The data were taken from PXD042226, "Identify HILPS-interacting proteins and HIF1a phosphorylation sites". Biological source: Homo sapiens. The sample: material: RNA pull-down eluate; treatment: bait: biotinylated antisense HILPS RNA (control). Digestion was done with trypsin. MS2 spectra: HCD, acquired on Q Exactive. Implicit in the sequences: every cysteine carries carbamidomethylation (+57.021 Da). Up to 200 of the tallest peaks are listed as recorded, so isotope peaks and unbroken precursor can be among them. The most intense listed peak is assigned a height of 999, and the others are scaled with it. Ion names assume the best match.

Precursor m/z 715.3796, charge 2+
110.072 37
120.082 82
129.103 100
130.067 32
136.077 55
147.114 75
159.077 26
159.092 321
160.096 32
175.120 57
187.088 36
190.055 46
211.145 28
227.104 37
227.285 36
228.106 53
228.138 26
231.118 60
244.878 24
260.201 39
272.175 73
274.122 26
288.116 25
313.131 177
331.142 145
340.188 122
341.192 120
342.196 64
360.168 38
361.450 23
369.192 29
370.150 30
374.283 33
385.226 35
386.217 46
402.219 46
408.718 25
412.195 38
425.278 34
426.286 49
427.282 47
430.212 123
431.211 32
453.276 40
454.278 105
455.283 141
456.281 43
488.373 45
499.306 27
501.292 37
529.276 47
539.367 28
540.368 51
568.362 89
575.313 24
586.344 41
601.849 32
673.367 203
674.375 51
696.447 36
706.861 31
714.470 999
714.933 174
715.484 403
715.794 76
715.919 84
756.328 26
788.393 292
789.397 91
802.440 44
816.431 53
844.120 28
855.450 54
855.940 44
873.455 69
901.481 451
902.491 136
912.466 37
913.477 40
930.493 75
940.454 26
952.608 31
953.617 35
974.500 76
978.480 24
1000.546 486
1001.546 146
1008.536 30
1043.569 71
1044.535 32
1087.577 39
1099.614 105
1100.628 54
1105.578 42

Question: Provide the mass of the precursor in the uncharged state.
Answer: Taking the proton mass 1.00728 off the m/z and then multiplying by 2 gives 1428.745 Da.

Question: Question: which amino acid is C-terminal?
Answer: Arginine [R].

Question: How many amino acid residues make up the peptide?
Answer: Residues: 13.

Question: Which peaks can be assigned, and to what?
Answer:
175.120 → y1 +R
272.175 → y2 +P
386.217 → y3 +N
499.306 → y4 +I
673.367 → y6 +SS
788.393 → y7 +D
901.481 → y8 +I
1000.546 → y9 +V
1099.614 → y10 +V
331.142 → b3 +GSW
430.212 → b4 +V
529.276 → b5 +V
1044.535 → b10
369.192 → y3-NH3
313.131 → b3-H2O
412.195 → b4-H2O
402.219 → a4
706.861 → prec-NH3++
228.138 → IN internal
274.122 → SW internal
385.226 → WVV internal
159.092 → W immonium
160.096 → W immonium iso1
674.375 → y6 iso1
789.397 → y7 iso1
902.491 → y8 iso1
1001.546 → y9 iso1

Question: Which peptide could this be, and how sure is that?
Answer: GSWVVIDSSINPR
Probability: 99%

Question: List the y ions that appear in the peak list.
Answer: y1, y2, y3, y4, y6, y7, y8, y9 and y10.

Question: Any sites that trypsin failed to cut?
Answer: Zero.

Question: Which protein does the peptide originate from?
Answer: Acetyl-CoA carboxylase 1 (ACACA, Q13085), residues 2091 to 2103.